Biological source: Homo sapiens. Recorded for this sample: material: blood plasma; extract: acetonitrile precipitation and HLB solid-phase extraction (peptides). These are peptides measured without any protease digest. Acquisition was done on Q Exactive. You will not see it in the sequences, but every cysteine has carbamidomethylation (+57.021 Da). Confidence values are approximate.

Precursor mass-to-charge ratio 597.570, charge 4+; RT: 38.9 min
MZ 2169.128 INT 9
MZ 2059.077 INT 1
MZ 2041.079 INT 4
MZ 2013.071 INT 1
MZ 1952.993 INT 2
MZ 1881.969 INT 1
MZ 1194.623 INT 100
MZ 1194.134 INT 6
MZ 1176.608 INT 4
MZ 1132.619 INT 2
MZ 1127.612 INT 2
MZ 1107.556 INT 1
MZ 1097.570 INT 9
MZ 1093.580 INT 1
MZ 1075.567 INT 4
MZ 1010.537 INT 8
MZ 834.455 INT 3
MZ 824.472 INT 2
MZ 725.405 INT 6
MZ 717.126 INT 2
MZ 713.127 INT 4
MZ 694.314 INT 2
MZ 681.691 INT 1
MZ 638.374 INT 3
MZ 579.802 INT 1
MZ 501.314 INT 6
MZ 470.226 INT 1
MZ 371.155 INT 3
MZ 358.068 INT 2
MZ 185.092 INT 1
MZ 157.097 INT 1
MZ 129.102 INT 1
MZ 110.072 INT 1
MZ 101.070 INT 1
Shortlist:
1. (pyro)-QPLLAHGDKSLQGPQPPRHQLS 60%
Observed mass: 2386.251 Da
Labelled peaks:
* 101.070 = Q immonium
* 110.072 = H immonium
* 834.455 = y_7
* 1132.619 = b_21-H2O++
* 1194.134 = p++
* 1881.969 = y_17
* 1952.993 = y_18
* 2013.071 = a_19
* 2041.079 = b_19
* 2169.128 = b_20